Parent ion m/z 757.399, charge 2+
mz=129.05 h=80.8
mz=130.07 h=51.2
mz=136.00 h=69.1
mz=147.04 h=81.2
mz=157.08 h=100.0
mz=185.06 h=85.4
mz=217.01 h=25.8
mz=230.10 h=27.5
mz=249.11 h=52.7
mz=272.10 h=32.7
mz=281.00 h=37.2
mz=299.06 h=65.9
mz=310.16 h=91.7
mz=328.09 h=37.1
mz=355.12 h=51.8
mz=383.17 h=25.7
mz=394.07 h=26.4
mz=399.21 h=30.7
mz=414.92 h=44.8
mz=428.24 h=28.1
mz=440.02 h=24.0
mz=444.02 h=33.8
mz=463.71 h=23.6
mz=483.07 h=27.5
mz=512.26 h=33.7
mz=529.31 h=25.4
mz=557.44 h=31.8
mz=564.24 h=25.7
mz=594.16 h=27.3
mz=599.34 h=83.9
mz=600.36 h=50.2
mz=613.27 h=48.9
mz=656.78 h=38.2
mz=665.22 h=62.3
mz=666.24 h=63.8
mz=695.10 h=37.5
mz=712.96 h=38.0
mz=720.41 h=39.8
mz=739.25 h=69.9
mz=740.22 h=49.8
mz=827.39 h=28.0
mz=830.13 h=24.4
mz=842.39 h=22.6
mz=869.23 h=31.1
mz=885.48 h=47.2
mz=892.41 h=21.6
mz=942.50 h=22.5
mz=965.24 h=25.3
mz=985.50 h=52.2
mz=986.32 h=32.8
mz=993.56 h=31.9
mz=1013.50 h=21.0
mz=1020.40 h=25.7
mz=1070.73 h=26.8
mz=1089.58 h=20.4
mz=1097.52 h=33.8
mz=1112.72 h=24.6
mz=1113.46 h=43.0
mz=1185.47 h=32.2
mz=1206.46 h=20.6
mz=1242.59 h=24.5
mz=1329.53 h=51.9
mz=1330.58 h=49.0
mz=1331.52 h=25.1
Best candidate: AISEQTGKEFLYK - near certain, 99%
Mods: none | Chemical formula: C69H108N16O22 | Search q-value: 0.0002
Peak labels: {"129.05": "y1-H2O", "136.00": "immonium Y", "147.04": "y1", "157.08": "a2", "185.06": "b2", "272.10": "b3", "310.16": "y2", "383.17": "b4-H2O", "529.31": "b5", "557.44": "y9²⁺", "665.22": "y11²⁺", "827.39": "y6", "985.50": "y8", "986.32": "y8 isotope", "1113.46": "y9", "1242.59": "y10", "1329.53": "y11", "1330.58": "y11 isotope"}

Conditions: Derived from Xenopus laevis. Recorded for this sample: material: egg extract; extract: biotinylated H3.3 N-terminal tail peptide pull-down, streptavidin beads. Peptides were generated by digestion with trypsin. Measured on Orbitrap Fusion (HCD). Low-resolution MS/MS; allow 0.5 m/z on fragment masses.